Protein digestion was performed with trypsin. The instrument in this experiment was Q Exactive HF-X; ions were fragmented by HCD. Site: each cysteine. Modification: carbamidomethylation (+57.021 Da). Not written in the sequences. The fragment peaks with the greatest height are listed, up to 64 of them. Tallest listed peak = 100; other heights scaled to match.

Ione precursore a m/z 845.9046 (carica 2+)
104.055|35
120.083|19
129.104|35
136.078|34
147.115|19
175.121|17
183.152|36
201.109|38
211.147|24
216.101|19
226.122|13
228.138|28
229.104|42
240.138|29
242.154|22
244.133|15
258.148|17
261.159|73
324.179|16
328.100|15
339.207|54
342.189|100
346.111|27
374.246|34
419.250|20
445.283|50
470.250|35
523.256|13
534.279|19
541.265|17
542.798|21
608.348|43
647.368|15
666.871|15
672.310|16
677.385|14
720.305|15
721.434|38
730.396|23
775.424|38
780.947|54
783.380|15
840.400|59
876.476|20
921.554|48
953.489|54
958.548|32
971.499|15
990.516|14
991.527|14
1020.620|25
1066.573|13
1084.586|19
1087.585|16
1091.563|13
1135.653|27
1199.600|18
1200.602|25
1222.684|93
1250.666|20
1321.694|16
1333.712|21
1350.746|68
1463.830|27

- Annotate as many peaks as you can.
  147.115 is y1 | 261.159 is y3 | 523.256 is y5 | 783.380 is y7 | 840.400 is y8 | 953.489 is y9 | 1066.573 is y10 | 129.104 is y1-H2O | 244.133 is y3-NH3 | 346.111 is b3-H2O | 104.055 is M immonium | 120.083 is F immonium | 136.078 is Y immonium

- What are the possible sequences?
  #1 ESM(+15.99)FNIIGPYFDGGK [near certain, 99%]
Probably co-isolated: MPIQSDVTVLYALNK [z=2] - 229.104 is b2 | 342.189 is b3 | 374.246 is y3 | 445.283 is y4 | 470.250 is b4 | 608.348 is y5 | 672.310 is b6 | 721.434 is y6 | 921.554 is y8 | 971.499 is b9 | 1020.620 is y9 | 1084.586 is b10 | 1135.653 is y10 | 1222.684 is y11 | 1350.746 is y12 | 1463.830 is y13